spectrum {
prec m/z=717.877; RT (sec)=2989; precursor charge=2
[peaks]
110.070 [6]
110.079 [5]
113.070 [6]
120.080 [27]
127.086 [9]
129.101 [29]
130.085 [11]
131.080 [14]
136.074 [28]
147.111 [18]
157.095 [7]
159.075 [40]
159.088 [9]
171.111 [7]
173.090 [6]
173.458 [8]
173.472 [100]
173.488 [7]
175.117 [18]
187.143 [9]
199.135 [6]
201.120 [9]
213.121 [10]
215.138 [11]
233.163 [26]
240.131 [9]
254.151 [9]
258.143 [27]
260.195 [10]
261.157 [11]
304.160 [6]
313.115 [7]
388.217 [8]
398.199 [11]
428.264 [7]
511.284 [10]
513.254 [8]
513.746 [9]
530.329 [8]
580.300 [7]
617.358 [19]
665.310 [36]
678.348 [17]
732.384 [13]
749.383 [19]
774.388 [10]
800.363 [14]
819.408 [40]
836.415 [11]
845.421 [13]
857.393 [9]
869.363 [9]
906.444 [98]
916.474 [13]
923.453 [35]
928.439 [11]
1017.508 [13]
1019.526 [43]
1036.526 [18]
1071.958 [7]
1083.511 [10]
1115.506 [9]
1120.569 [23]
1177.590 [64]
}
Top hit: SAVGTLSSDSGNVIK - secure
Modifications: none
Backbone bonds with an ion: 11 of 14
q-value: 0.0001
Protein: Integrin beta (H4Q32_004420, A0ABQ8MYC6)
Observed mass: 1433.739 Da
Peak labels: y1-H2O = 129.101, y1-NH3 = 130.085, a2 = 131.080, y1 = 147.111, internal-VG = 157.095, b2 = 159.075, internal-AV = 171.111, internal-TL-CO = 187.143, internal-LS = 201.120, internal-TL = 215.138, b3-H2O = 240.131, b3 = 258.143, y2 = 260.195, b5-H2O = 398.199, b6-H2O = 511.284, y5 = 530.329, y12-H2O++ = 580.300, y6 = 617.358, y7 = 732.384, b9-H2O = 800.363, y8 = 819.408, y9 = 906.444, y10 = 1019.526, y11 = 1120.569, y12 = 1177.590

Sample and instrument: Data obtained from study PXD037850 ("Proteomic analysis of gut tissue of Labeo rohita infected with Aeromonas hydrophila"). The origin of the sample is Labeo rohita. SDS lysis, FASP trypsin digestion, C18 tip cleanup; 1 ug peptides on Easy-nLC 1200 with Orbitrap Fusion, 120 min gradient, DDA, label-free quantification. Digest: trypsin. Which instrument and fragmentation? Orbitrap Fusion and HCD.